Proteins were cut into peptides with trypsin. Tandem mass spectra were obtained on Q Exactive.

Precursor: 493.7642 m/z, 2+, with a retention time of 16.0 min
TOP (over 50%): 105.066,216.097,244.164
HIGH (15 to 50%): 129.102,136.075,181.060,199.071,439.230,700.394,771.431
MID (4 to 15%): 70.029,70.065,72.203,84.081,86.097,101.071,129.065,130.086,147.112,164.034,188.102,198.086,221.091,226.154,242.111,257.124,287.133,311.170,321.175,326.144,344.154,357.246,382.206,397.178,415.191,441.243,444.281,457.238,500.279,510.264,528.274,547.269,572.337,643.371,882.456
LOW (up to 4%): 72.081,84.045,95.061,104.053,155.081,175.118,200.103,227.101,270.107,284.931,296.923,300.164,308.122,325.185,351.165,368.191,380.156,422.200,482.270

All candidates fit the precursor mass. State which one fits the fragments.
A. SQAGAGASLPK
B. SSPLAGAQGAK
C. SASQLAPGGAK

A (SQAGAGASLPK). Number of matched b and y ions: 12 for A, 1 for B and 2 for C.

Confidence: very high, 99%
Peak assignments: [(70.065, "immonium P"), (84.045, "immonium Q-NH3"), (84.081, "immonium K-NH3"), (86.097, "immonium L/I"), (101.071, "immonium Q"), (129.065, "int(AG)"), (129.102, "y1-H2O"), (130.086, "y1-NH3"), (147.112, "y1"), (188.102, "a2"), (198.086, "b2-H2O"), (199.071, "b2-NH3"), (200.103, "int(QA)"), (216.097, "b2"), (226.154, "y2-H2O"), (244.164, "y2"), (257.124, "int(QAG)"), (270.107, "b3-NH3"), (287.133, "b3"), (326.144, "b4-H2O"), (344.154, "b4"), (357.246, "y3"), (397.178, "b5-H2O"), (415.191, "b5"), (441.243, "y10-H2O 2+"), (444.281, "y4"), (572.337, "y6"), (643.371, "y7"), (700.394, "y8"), (771.431, "y9"), (882.456, "y10-NH3")]